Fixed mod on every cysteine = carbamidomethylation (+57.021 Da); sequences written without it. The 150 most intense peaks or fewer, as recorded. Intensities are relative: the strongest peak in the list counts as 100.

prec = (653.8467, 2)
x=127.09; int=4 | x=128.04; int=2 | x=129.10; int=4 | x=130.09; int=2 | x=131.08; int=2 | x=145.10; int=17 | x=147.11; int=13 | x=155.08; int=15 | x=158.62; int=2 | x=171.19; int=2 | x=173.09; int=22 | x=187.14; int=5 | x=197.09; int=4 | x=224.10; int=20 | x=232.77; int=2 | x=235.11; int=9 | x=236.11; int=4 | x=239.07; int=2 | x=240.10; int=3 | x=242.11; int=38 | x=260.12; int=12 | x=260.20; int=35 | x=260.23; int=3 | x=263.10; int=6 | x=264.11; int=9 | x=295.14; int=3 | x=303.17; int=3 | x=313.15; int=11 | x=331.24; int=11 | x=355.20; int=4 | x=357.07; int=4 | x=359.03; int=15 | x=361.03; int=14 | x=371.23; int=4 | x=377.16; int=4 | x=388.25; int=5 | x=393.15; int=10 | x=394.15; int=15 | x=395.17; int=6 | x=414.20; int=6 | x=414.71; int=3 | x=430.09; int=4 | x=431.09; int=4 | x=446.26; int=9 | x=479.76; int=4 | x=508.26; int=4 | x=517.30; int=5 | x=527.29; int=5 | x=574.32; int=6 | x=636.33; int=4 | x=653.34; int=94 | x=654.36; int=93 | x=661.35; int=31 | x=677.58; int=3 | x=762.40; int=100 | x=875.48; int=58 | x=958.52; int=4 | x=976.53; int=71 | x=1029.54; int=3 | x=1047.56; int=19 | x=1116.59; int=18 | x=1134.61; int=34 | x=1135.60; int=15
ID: ATSATLTSQDALK
How sure: confident
Other contenders: none in contention
PTMs: none | Elemental formula: C54H95N15O22 | Monoisotopic mass: 1305.6776 Da | Error: +0.9 ppm | Bond coverage: 11 of 12 | Protein: Pyruvate dehydrogenase E1 component subunit alpha (LOC113499844, A0A7E5W6S4) | Protein positions: 55-67
Fragment annotation: 129.10 = y1-H2O | 130.09 = y1-NH3 | 145.10 = a2 | 147.11 = y1 | 155.08 = b2-H2O | 173.09 = b2 | 242.11 = b3-H2O | 260.12 = b3 | 260.20 = y2 | 313.15 = b4-H2O | 331.24 = y3 | 414.20 = b5-H2O | 446.26 = y4 | 479.76 = y9-H2O++ | 527.29 = b6-H2O | 574.32 = y5 | 661.35 = y6 | 762.40 = y7 | 875.48 = y8 | 958.52 = y9-H2O | 976.53 = y9 | 1047.56 = y10 | 1116.59 = y11-H2O | 1134.61 = y11

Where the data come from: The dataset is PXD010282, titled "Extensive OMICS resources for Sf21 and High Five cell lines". Organisms in this study: Spodoptera frugiperda and Trichoplusia ni. Conditions of this sample: strain: High Five; material: cells; extract: tryptic peptides, high pH reversed-phase prefractionated; method: MaxQuant Andromeda peak list, HCD FTMS. Digested with trypsin. Fragments with a clear isotope pattern were recalculated as singly charged ions.